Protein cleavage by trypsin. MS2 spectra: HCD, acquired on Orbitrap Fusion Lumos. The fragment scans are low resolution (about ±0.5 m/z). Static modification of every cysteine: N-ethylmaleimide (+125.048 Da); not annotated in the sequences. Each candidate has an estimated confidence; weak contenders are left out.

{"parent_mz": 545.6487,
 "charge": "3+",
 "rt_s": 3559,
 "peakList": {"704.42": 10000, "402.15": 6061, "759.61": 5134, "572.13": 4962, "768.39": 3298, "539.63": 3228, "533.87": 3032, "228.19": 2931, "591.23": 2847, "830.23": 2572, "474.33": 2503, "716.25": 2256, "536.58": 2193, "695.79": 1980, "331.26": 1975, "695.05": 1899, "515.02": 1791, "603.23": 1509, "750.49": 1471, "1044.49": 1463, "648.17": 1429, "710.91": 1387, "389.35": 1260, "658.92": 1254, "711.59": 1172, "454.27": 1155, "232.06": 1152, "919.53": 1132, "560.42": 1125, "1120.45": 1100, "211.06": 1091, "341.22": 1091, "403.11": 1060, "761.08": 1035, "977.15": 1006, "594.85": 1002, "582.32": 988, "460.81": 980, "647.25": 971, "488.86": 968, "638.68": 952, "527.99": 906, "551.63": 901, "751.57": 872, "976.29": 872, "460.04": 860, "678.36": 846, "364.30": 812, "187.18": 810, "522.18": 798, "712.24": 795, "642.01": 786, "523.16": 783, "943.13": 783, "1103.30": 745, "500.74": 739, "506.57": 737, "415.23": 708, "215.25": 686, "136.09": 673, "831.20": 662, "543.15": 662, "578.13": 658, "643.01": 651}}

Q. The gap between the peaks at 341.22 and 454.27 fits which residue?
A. That is a gap of 113.05, so it matches leucine or isoleucine (L/I) (residue mass 113.08).

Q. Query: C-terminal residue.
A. R = arginine.

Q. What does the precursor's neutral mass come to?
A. The value is 1633.924 Da, the product of (m/z − 1.00728) and 3.

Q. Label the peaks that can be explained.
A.
m/z 211.06: b2-NH3
m/z 228.19: b2
m/z 232.06: y2
m/z 331.26: y3
m/z 341.22: b3
m/z 402.15: y4
m/z 403.11: y4 M+1
m/z 454.27: b4
m/z 460.04: b8(2+)
m/z 488.86: b9(2+)
m/z 515.02: y5
m/z 539.63: prec-H2O(3+)
m/z 551.63: b11-H2O(2+)
m/z 572.13: y6
m/z 582.32: y12-H2O(2+)
m/z 591.23: b5 or y12(2+)
m/z 648.17: y13(2+)
m/z 704.42: y14(2+)
m/z 716.25: y8
m/z 768.39: y15(2+)
m/z 830.23: y9
m/z 831.20: y9 M+1
m/z 919.53: b8
m/z 976.29: b9
m/z 1044.49: y11
m/z 1120.45: b11

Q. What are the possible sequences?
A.
1. VQLLHTLNGSGLAVGR [0.99]

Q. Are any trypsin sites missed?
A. None were missed.

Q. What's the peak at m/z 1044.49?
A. m/z: 1044.49 | Ion: y11 | Description: the last 11 residues (TLNGSGLAVGR), charge 1+

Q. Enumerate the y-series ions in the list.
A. y2, y3, y4, y5, y6, y8, y9, y11, y13, y14 and y15.